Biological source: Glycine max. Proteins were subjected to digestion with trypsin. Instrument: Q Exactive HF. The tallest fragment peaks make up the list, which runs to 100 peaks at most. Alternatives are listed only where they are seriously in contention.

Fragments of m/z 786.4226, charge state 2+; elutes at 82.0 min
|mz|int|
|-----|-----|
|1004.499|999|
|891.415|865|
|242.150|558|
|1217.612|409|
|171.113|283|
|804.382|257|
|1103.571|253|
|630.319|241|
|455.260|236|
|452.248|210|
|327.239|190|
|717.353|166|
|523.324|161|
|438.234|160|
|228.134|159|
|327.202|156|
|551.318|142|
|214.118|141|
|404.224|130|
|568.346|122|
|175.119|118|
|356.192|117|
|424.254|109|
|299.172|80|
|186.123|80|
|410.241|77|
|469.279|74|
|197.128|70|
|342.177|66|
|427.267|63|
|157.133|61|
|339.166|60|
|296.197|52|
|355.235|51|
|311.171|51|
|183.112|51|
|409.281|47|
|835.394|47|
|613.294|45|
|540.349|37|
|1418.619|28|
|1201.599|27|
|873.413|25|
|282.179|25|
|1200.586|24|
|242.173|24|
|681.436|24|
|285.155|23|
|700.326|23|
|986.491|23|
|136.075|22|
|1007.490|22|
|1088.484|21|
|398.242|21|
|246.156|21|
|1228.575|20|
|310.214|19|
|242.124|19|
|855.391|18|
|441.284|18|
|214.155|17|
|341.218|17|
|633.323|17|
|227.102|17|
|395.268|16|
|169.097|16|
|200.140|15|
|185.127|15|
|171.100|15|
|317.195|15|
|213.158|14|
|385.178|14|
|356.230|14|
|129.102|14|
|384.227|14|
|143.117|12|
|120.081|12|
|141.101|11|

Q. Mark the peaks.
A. 175.12 is y1 +R, 246.16 is y2 +A, 317.20 is y3 +A, 404.22 is y4 +S, 630.32 is y6 +PE, 717.35 is y7 +S, 804.38 is y8 +S, 891.42 is y9 +S, 1004.50 is y10 +I, 1103.57 is y11 +V, 1217.61 is y12 +N, 171.11 is b2 +IG, 242.15 is b3 +A, 355.24 is b4 +I, 469.28 is b5 +N, 568.35 is b6 +V, 681.44 is b7 +I, 613.29 is y6-NH3, 700.33 is y7-NH3, 873.41 is y9-H2O, 986.49 is y10-H2O, 1200.59 is y12-NH3, 452.25 is b5-NH3, 551.32 is b6-NH3, 143.12 is a2, 214.16 is a3, 327.24 is a4, 441.28 is a5, 540.35 is a6, 157.13 is internal-AI-CO, 185.13 is internal-AI, 186.12 is internal-NV-CO, 200.14 is internal-IN-CO, 213.16 is internal-VI, 214.12 is internal-NV, 227.10 is internal-PE, 228.13 is internal-IN, 299.17 is internal-AIN, 327.20 is internal-INV, 356.19 is internal-GAIN, 398.24 is internal-AINV, 1201.60 is y12-NH3 13C

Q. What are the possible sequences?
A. IGAINVISSSPESAAR - 99%

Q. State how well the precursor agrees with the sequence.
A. Since the calculated m/z is 786.4230, the error works out to -0.5 ppm.